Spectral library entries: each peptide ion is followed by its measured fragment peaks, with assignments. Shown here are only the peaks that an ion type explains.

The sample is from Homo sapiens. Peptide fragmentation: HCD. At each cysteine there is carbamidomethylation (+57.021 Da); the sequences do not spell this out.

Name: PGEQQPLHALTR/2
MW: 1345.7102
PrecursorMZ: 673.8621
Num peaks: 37
155.081 12 b2
175.119 13 y1
187.071 5 int. GE
240.098 5 int. EQ-H2O
256.129 5 a3
257.124 7 int. QQ
258.109 4 int. EQ
276.166 4 y2
284.124 21 b3
315.129 8 int. GEQ
384.188 5 a4
389.251 4 y3
394.171 3 b4-H2O
395.156 4 b4-NH3
412.182 22 b4
419.239 3 int. PLHA
459.268 3 y8-H2O++
459.761 4 y8-NH3++
460.287 12 y4
512.248 4 a5
522.232 3 b5-H2O
523.214 4 b5-NH3
523.795 5 y9-NH3++
540.239 11 b5
580.321 3 y5-NH3
597.345 16 y5
625.336 3 y11++
665.347 4 precursor-NH3++
665.851 4 precursor-NH3++ iso1
710.432 8 y6
790.456 4 y7-NH3
807.481 100 y7
918.512 6 y8-NH3
935.541 19 y8
1046.575 4 y9-NH3
1063.602 8 y9
1249.659 12 y11
Estimated confidence: very high, 99%